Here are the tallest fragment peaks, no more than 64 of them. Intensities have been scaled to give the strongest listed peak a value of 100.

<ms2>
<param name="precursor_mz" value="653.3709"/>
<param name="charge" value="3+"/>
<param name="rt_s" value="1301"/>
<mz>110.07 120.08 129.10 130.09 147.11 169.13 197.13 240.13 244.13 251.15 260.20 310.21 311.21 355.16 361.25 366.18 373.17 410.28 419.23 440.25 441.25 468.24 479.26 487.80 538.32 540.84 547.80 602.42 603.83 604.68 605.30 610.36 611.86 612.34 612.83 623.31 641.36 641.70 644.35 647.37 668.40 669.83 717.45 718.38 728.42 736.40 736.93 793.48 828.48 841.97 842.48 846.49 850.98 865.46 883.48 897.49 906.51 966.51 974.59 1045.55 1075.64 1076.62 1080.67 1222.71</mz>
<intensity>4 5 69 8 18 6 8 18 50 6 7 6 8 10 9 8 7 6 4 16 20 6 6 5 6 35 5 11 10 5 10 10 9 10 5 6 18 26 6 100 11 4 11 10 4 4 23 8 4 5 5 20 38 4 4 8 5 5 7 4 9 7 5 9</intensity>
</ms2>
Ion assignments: [(110.07, "immonium H"), (120.08, "immonium F"), (129.10, "y1-H2O"), (130.09, "y1-NH3"), (147.11, "y1"), (240.13, "b2-H2O"), (244.13, "int(KD)"), (251.15, "int(IH)"), (260.20, "y2"), (355.16, "b3-H2O"), (361.25, "y3"), (366.18, "int(DIH)"), (373.17, "b3"), (468.24, "b4-H2O"), (479.26, "int(DIHL)"), (487.80, "y8²⁺"), (538.32, "y9²⁺"), (547.80, "b9-H2O²⁺"), (602.42, "y5"), (605.30, "b5-H2O"), (610.36, "y15³⁺"), (611.86, "y10²⁺"), (623.31, "b5"), (647.37, "parent-H2O³⁺"), (668.40, "y11²⁺"), (669.83, "b11-H2O²⁺"), (717.45, "y6"), (718.38, "b6-H2O"), (728.42, "y12-NH3²⁺"), (736.40, "b6"), (736.93, "y12²⁺"), (793.48, "y13²⁺"), (828.48, "y7-H2O"), (846.49, "y7"), (850.98, "y14²⁺"), (865.46, "b7-H2O"), (897.49, "b15-H2O²⁺"), (966.51, "b8-H2O"), (974.59, "y8"), (1075.64, "y9"), (1222.71, "y10")]
Top candidate: EKDIHLFTKEDLKTLK (0.99)
Precursor error: +1.2 ppm; Share of listed intensity explained: 72%; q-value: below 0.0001; From protein: NADH:flavin oxidoreductase/NADH oxidase (Amuc_1951, B2UNP8); Observed mass: 1957.091 Da

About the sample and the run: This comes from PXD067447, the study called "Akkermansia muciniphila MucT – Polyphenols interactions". Derived from Akkermansia muciniphila ATCC BAA-835. Sample details: strain: MucT (ATCC BAA-835); material: cells; medium: basal medium; treatment: vehicle control; time: 12 h. Enzymatic digestion was performed using trypsin. How were the spectra acquired? On Orbitrap Exploris 480, using HCD.